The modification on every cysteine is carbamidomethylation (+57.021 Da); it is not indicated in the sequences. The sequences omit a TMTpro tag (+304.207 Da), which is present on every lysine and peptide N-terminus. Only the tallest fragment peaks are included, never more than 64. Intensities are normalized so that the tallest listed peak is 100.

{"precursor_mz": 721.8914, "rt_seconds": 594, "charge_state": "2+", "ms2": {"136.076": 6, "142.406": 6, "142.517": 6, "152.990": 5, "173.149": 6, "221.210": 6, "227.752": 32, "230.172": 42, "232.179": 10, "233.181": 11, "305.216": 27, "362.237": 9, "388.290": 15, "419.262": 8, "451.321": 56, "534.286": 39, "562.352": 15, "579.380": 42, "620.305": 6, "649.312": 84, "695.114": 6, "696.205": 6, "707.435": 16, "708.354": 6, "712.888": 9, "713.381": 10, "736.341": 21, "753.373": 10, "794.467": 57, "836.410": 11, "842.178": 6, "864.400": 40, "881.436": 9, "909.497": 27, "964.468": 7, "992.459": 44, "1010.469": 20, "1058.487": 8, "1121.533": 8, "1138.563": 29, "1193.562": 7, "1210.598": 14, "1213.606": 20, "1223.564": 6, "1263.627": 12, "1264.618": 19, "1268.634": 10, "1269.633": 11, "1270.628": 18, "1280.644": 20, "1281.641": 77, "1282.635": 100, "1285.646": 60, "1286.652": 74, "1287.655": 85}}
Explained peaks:
  451.32 y1 +K
  579.38 y2 +Q
  707.44 y3 +Q
  794.47 y4 +S
  909.50 y5 +D
  362.24 b1 +G
  419.26 b2 +G
  534.29 b3 +D
  649.31 b4 +D
  736.34 b5 +S
  864.40 b6 +Q
  992.46 b7 +Q
  562.35 y2-NH3
  708.35 a5
  836.41 a6
  964.47 a7
  712.89 precursor-H2O 2+
  713.38 precursor-NH3 2+
  305.22 cleaved tag
Best hit: GGDDSQQK (very high)
Chemical formula: C47[13C]14H101N13[15N]4O22
Calculated monoisotopic mass: 1441.7658 Da
Matched intensity: 40%
Backbone bonds with an ion: 7 of 7
Source protein: Pre-mRNA-splicing factor ISY1 homolog (ISY1, Q9ULR0)
Position in protein: 231-238
Species: Homo sapiens
Precursor neutral mass: 1441.768 Da
Stretches of unproven order: none

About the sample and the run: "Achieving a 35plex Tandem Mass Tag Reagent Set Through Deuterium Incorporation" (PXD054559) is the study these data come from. This sample is of Homo sapiens origin. Sample conditions: material: cells. Digestion protease: trypsin. Fragmented using HCD.